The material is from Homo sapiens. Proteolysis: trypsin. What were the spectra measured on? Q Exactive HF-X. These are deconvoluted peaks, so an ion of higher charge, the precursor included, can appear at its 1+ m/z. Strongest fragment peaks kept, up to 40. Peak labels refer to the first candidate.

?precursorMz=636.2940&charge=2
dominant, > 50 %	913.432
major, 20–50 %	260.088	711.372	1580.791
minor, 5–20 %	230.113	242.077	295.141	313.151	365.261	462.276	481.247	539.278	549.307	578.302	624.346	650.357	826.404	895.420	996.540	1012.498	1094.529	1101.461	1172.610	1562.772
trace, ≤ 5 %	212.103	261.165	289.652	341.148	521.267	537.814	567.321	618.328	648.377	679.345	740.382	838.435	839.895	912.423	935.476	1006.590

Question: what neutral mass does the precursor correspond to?
1270.573 Da; that is (m/z − 1.00728) times 2.

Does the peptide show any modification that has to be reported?
Yes; a heavy SILAC label on R13.

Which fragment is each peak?
ion	m/z
y3 +ALR[+6.0201]	365.261
y5 +SD	567.321
y6 +G	624.346
y7 +S	711.372
y8 +D	826.404
y9 +S	913.432
y10 +V	1012.498
b3 +GDS	260.088
y4-H2O	462.276
y5-H2O	549.307
y9-H2O	895.420
b3-H2O	242.077
b4-H2O	341.148

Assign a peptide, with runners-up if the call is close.
GDSVSDSGSDALR[+6.0201]
Estimated confidence: 99%
Lower-ranked matches: none